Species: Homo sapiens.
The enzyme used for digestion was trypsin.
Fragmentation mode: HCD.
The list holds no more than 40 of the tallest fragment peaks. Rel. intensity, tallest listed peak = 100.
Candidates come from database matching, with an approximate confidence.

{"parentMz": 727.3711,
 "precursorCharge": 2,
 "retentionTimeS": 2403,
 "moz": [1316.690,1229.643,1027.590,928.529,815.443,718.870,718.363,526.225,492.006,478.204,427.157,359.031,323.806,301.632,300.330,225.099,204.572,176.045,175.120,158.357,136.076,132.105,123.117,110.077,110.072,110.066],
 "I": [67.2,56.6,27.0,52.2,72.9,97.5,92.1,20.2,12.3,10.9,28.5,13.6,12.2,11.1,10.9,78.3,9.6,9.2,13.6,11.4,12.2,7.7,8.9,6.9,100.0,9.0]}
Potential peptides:
1) HSSDVLGNLNELR	0.99
Mods: none
Chemical formula: C60H100N20O22
Calculated monoisotopic mass: 1452.7321 Da
Mass error: -3.1 ppm
Explained intensity: 83%
Bond coverage: 6 of 12
Precursor neutral mass: 1452.728 Da
Ion assignments: 110.072 is imm H | 175.120 is y1 | 225.099 is b2 | 427.157 is b4 | 526.225 is b5 | 718.363 is prec-H2O++ | 718.870 is prec-NH3++ | 815.443 is y7 | 928.529 is y8 | 1027.590 is y9 | 1229.643 is y11 | 1316.690 is y12